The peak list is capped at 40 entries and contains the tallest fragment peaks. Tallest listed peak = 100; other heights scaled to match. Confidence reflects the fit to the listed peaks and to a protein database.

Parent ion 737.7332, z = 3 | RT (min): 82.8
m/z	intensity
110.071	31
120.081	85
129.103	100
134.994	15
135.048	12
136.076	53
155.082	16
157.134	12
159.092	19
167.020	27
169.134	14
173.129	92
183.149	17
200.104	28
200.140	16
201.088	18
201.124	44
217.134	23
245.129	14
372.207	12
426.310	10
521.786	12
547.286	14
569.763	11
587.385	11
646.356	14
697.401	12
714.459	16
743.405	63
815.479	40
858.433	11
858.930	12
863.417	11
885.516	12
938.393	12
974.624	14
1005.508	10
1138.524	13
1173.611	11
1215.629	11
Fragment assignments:
ion	m/z
y7	714.459
b2 +SI	201.124
b5 +MSK	547.286
b10	1138.524
b10 2+	569.763
y2-H2O	200.104
y2-NH3	201.088
a2	173.129
internal-LAKL	426.310
immonium F	120.081
immonium Y	136.076
Best hit: SIMSKQYGNEVFLAKLIAQA
Match probability: 0.60

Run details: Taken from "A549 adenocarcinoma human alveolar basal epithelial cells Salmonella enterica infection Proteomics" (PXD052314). Organisms in this study: Escherichia coli and Homo sapiens. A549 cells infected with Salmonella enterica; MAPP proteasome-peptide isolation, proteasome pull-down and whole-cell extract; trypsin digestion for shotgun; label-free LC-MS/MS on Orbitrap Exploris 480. The analysis was done without digesting the sample with a protease. Fragment spectra were generated by HCD and measured on Orbitrap Exploris 480.